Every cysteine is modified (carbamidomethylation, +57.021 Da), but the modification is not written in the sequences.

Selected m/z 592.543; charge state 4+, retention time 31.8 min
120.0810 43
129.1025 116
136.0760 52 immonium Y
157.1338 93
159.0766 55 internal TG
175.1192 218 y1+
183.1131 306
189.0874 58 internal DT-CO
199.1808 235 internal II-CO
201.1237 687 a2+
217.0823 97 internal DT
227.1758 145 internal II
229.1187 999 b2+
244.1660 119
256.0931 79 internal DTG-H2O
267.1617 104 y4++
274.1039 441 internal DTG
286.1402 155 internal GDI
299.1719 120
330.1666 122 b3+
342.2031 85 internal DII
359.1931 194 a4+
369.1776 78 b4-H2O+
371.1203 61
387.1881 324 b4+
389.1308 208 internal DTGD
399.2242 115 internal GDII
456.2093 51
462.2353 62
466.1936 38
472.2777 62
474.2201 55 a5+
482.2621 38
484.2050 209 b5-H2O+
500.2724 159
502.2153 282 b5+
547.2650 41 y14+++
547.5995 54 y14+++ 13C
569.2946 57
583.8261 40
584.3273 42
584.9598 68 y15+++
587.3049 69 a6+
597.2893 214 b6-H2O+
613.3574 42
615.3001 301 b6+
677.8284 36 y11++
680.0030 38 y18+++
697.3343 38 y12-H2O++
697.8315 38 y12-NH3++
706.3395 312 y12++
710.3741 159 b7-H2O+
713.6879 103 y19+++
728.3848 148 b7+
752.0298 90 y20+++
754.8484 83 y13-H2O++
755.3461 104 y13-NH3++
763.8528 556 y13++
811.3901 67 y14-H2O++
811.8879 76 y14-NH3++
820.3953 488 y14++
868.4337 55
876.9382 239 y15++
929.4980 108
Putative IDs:
#1 LDTGDIIIDGGNSEYRDTTRR (high)
Modified residues: none
Monoisotopic mass: 2366.1462 Da
Intensity explained: 84%
Cleavages seen: 12 of 20
Protein: 6-phosphogluconate dehydrogenase, decarboxylating (PGD, P52209)
Position in protein: 92-112
Taxon: Homo sapiens
Residues whose order the peaks leave open: G11-D17, T18-R20

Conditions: This sample is of Homo sapiens origin. For these spectra the fragmentation method was HCD.